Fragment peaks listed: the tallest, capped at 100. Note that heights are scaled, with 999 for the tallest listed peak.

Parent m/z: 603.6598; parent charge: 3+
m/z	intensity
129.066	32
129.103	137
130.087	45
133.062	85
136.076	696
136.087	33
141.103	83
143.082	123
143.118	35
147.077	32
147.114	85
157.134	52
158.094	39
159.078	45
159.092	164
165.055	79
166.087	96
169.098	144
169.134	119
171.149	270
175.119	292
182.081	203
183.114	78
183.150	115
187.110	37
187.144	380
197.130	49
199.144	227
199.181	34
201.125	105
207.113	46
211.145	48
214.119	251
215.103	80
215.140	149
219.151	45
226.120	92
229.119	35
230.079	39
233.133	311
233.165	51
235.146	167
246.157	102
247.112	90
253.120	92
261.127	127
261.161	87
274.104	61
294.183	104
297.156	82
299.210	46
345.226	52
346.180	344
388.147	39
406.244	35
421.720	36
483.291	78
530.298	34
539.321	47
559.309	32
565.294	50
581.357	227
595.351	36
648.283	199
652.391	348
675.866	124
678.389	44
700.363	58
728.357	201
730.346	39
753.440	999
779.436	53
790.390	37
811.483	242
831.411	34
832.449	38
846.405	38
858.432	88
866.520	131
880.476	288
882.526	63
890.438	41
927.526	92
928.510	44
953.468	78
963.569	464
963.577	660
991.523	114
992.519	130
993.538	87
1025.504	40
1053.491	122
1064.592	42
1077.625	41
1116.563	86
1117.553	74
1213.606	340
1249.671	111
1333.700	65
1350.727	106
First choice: VVM[Oxidation]ITGDNPLTAVHVAR
Reliability: very strong
Other possibilities: n/a
Modifications: oxidation on M3 | Theoretical neutral mass: 1807.9615 Da | Mass error: -2.1 ppm | Matched intensity: 36% | Bond coverage: 13 of 16 | Organism: Sordaria macrospora | Neutral mass: 1807.958 Da
Assignments:
158.094  y(1)-NH3
171.149  a(2)
175.119  y(1)
199.144  b(2)
233.133  y(4)-NH3++
246.157  y(2)
274.104  TGD internal
345.226  y(3)
346.180  b(3)
388.147  TGDN internal
539.321  y(10)++
581.357  y(5)
652.391  y(6)
675.866  y(13)++
753.440  y(7)
846.405  b(8)
866.520  y(8)
963.577  y(9)
1077.625  y(10)
1249.671  y(12)
1333.700  y(13)-NH3
1350.727  y(13)

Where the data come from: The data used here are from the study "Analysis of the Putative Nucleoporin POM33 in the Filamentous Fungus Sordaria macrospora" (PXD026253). Source organism: Sordaria macrospora. Recorded for this sample: material: mycelium; medium: biomalt maize medium (BMM), liquid; time: 3 days growth; extract: anti-TagRFP-T pulldown, in-gel tryptic digest. Enzyme used for proteolysis: trypsin. The instrument was Q Exactive HF. Where isotope peaks gave a fragment's charge, it was converted to its singly charged m/z.